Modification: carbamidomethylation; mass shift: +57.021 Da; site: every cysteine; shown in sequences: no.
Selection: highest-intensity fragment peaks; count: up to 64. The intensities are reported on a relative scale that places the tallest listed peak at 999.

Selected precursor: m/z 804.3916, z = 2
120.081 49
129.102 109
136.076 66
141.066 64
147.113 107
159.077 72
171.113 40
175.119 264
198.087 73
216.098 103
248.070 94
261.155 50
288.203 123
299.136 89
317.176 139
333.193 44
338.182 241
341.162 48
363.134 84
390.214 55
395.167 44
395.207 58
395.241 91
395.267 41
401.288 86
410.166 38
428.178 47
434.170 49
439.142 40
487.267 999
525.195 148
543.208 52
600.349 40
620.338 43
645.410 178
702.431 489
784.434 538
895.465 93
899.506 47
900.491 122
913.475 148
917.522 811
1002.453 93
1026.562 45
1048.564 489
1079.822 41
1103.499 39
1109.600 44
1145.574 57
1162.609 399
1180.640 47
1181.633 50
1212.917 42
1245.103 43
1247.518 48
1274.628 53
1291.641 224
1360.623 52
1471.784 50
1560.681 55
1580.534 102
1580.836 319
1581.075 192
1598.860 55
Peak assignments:
y1 175.12
y2 288.20
y3 401.29
y5 645.41
y6 702.43
y8 917.52
y9 1048.56
y10 1162.61
y11 1291.64
b2 159.08
b3 216.10
y8-H2O 899.51
y8-NH3 900.49
y10-NH3 1145.57
y11-NH3 1274.63
b2-H2O 141.07
b3-H2O 198.09
b4-H2O 299.14
b5-H2O 428.18
b6-NH3 543.21
imm(F) 120.08
Match: GTGTENMNTGPFLLR (fairly confident)
Modifications: none; Precursor mass error: -5.4 ppm; Matched intensity: 45%; Backbone bonds with an ion: 11 of 14; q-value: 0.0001; Neutral mass: 1606.769 Da; Order not fixed by the main ion series: G1-T2, N8-T9, P11-F12

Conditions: The material is from Schistosoma mansoni. Sample details: material: esophageal fragment; time: adult, 45 days after mouse infection. Digestion: trypsin.